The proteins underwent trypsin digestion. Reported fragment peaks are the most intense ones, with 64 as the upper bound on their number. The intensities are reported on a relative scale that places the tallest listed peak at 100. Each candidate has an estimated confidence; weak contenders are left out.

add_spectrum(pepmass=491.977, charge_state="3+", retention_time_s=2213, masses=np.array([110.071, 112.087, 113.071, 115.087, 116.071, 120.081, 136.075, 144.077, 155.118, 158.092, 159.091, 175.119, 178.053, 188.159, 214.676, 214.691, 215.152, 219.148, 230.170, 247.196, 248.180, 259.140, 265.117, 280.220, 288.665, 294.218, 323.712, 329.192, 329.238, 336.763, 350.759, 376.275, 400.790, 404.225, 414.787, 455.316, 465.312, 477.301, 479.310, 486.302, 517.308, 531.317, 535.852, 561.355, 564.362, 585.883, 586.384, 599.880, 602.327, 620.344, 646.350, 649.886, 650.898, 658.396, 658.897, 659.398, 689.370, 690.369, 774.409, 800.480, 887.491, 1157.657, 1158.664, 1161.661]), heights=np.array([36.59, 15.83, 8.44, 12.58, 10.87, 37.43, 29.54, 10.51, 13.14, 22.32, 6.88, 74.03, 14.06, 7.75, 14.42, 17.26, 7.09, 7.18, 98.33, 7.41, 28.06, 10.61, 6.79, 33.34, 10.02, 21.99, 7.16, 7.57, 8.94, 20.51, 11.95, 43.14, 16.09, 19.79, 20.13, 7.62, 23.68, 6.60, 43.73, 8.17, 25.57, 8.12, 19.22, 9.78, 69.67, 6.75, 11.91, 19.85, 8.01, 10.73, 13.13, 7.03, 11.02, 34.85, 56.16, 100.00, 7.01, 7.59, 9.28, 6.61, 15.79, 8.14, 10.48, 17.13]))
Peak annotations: 230.170 (cleaved tag), 175.119 (y(1)), 564.362 (b(6)²⁺), 479.310 (b(4)²⁺), 517.308 (y(5)), 158.092 (y(1)-NH3), 294.218 (b(1)²⁺), 414.787 (b(3)²⁺), 599.880 (b(7)²⁺), 404.225 (y(4)), 535.852 (b(5)²⁺), 112.087 (immonium R-NH3), 887.491 (y(8)), 646.350 (y(6)), 350.759 (b(2)²⁺), 259.140 (y(2)-NH3), 774.409 (y(7)), 486.302 (prec-NH3³⁺), 329.192 (y(3)-H2O)
Sequences that fit: {"[TMT6plex]-K[TMT6plex]LQELGATR": "confident"}
PTMs: a TMT 6/10/11-plex tag on the N-terminus and a TMT 6/10/11-plex tag on K1; Calculated mass: 1472.9081 Da; Matched intensity: 40%; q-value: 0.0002; Measured neutral mass: 1472.909 Da